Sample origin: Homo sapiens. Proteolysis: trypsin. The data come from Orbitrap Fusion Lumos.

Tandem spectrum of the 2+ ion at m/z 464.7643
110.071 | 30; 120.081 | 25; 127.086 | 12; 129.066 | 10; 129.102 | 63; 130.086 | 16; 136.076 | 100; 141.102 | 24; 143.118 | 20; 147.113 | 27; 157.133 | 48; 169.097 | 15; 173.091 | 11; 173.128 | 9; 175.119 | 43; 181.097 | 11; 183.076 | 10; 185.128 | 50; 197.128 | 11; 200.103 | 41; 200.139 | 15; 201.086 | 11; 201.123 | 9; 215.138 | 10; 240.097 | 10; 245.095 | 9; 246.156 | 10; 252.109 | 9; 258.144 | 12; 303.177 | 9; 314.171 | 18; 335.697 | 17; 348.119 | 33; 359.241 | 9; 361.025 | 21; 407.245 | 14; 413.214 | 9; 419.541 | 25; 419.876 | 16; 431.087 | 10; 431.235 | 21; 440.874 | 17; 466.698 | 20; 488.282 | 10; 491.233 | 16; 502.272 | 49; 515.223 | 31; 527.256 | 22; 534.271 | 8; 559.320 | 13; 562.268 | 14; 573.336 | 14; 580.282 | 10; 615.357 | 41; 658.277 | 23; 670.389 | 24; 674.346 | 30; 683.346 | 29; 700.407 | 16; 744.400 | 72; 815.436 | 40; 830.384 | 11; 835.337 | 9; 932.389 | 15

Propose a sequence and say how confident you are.
LAELAQQR, 99%

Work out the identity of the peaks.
{"157.133": "a2+", "175.119": "y1+", "185.128": "b2+", "303.177": "y2+", "314.171": "b3+", "431.235": "y3+", "502.272": "y4+", "615.357": "y5+", "744.400": "y6+", "815.436": "y7+"}

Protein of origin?
Long-chain fatty acid transport protein 3 (SLC27A3, Q5K4L6), residues 71 to 78.

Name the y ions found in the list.
y1, y2, y3, y4, y5, y6 and y7.

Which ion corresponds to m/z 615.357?
The peak at m/z 615.357 is the ion y5+, which here means the last 5 residues (LAQQR), charge 1+.